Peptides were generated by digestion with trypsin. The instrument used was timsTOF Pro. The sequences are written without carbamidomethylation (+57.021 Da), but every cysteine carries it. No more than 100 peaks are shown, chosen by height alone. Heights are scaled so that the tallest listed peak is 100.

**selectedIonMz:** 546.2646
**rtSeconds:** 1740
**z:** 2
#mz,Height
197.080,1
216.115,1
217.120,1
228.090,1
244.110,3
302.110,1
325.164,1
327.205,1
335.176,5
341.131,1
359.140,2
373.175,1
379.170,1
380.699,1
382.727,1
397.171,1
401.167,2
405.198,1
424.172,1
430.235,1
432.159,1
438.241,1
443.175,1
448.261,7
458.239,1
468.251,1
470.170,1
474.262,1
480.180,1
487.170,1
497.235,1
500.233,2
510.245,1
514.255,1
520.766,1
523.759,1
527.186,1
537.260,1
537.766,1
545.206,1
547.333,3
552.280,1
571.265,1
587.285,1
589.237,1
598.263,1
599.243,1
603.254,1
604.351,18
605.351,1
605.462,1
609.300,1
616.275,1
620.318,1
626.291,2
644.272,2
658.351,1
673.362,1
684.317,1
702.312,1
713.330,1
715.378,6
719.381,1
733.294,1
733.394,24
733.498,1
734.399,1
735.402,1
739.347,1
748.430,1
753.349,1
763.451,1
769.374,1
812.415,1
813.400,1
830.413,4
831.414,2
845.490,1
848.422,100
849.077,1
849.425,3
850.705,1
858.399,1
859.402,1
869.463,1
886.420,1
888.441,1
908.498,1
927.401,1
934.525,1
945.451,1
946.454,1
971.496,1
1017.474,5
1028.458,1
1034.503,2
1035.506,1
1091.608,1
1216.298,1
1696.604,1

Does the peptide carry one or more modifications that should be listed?
No modification to report.

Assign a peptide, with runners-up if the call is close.
GWDEGVLGMK (almost certain)

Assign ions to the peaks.
a2 at 216.12; a2+i at 217.12; b2 at 244.11; internal GVLG at 327.21; y3 at 335.18; b3 at 359.14; internal DEGV at 401.17; y4 at 448.26; b4-18 at 470.17; b5-18 at 527.19; precursor-18^2 at 537.26; y6 at 604.35; y6+i at 605.35; a6 at 616.28; b6 at 644.27; y7-18 at 715.38; y7 at 733.39; y7+i at 734.40; y7+2i at 735.40; b7-18 at 739.35; y8-18 at 830.41; y8-18+i at 831.41; y8 at 848.42; y8+i at 849.43; b9-18 at 927.40; y9-17 at 1017.47; y9 at 1034.50; y9+i at 1035.51

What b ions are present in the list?
b2, b3 and b6.

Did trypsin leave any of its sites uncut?
Count: 0.

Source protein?
peptidylprolyl isomerase (L916_09862, W2IWP3), residues 62 to 71; the same sequence is also encoded elsewhere (other genes: 2).

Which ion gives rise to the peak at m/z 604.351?
That's y6 at m/z 604.351, in other words the last 6 residues (GVLGMK), charge 1+.